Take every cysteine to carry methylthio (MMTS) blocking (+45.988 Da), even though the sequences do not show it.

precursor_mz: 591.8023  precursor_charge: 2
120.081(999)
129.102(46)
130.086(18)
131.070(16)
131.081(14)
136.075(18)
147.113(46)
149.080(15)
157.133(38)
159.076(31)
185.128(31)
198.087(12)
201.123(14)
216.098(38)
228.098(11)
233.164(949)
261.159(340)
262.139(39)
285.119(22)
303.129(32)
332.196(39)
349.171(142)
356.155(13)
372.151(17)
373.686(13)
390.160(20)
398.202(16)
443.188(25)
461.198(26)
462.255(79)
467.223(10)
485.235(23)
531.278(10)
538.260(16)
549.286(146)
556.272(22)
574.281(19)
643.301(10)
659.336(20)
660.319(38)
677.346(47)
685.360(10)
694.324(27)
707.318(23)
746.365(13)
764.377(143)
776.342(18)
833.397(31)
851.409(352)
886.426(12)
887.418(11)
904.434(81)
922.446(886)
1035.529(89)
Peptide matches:
#1 FLASSQSLSDK 0.99
Modified residues: none | Formula: C51H83N13O19 | Mass error: -2.3 ppm | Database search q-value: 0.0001 | Precursor neutral mass: 1181.590 Da
Ions assigned: {"y1": 147.113, "y2": 262.139, "y3": 349.171, "y4": 462.255, "y5": 549.286, "y6": 677.346, "y7": 764.377, "y8": 851.409, "y9": 922.446, "y10": 1035.529, "b2": 261.159, "b3": 332.196, "y1-H2O": 129.102, "y1-NH3": 130.086, "y5-H2O": 531.278, "y6-H2O": 659.336, "y6-NH3": 660.319, "y7-H2O": 746.365, "y7-H2O++": 373.686, "y8-H2O": 833.397, "b9-NH3": 904.434, "a2": 233.164, "internal-AS-CO": 131.081, "internal-LA-CO": 157.133, "internal-AS": 159.076, "internal-LA": 185.128, "internal-SQ-H2O": 198.087, "internal-SL": 201.123, "internal-SQ": 216.098, "internal-SSQ-H2O": 285.119, "internal-SSQ": 303.129, "internal-SSQS": 390.160, "F immonium": 120.081}

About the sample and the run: The sample under study is from Marchantia polymorpha. Digestion: trypsin. Which instrument and fragmentation? Orbitrap Exploris 480 and HCD.